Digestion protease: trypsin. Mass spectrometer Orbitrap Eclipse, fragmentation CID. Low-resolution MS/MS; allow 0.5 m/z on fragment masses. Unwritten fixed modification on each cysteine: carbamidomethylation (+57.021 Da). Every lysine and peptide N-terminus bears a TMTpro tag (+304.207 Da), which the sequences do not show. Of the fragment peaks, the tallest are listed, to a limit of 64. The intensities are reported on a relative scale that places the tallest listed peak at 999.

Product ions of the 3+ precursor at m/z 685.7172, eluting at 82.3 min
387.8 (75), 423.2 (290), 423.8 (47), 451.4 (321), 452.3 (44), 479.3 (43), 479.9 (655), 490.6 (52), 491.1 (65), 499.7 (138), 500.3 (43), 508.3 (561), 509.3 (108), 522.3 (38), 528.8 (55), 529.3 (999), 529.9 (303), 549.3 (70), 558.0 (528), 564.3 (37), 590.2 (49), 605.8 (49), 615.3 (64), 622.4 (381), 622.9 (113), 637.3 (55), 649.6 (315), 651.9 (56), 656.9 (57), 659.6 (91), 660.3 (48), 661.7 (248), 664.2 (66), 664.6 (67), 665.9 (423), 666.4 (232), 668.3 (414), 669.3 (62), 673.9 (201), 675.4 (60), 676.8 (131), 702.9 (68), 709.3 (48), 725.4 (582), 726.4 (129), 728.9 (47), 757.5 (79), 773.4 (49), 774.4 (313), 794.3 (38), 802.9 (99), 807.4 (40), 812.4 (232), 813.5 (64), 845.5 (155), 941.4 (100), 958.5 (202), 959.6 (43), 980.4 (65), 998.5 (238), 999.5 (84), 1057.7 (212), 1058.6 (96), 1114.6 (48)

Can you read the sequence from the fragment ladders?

A neutral mass of 2054.130 Da follows from the precursor at m/z 685.7172 with charge 3+.

Reading the y ions from the C-terminus, with water plus a proton (19.018) as the start:
y1 451.4: +432.4 = K(+304.21)
y2 508.3: +56.9 = G
y3 668.3: +160.0 = C(+57.02)
y4 725.4: +57.1 = G
y5 812.4: +87.0 = S
y6 941.4: +129.0 = E
y7 998.5: +57.1 = G
Whole peptide (MH+) minus the last y ion: 1056.6 = a gap, not read here

We read the b series from the N-terminus, starting from a proton (1.007):
b ion 675.4: +674.4 = a gap, not read here
b ion 845.5: +170.1 = a gap consistent with A + V, or G + L/I
b ion 958.5: +113.0 = L/I
b ion 1057.7: +99.2 = V
b ion 1114.6: +56.9 = G

These steps get as far as <674.4><170.1>LVGESGCGK, leaving the gaps open. Any L could be I.

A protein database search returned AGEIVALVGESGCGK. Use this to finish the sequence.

674.4 Da is [TMTpro]-AGEI, whose residues add up to 674.392.
170.1 Da is VA, whose residues add up to 170.106.
Its calculated mass is 2054.133 Da, and the precursor gives 2054.130.

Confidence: very high
Explained peaks:
529.3	b(8)^2+
479.9	b(7)^2+
725.4	y(4)
508.3	y(2)
558.0	b(9)^2+
665.9	b(11)^2+
668.3	y(3)
622.4	b(10)^2+
451.4	y(1)
774.4	b(13)^2+ or b(5)
423.2	b(6)^2+
998.5	y(7)
812.4	y(5)
1057.7	b(8)
958.5	b(7)
845.5	b(6)
499.7	y(7)^2+
726.4	y(4) isotope
509.3	y(2) isotope
941.4	y(6)
802.9	b(14)^2+ or y(13)-18^2+
1058.6	b(8) isotope
999.5	y(7) isotope
813.5	y(5) isotope
669.3	y(3) isotope
675.4	b(4)
656.9	b(11)-18^2+
605.8	y(9)^2+
1114.6	b(9)
452.3	y(1) isotope
959.6	b(7) isotope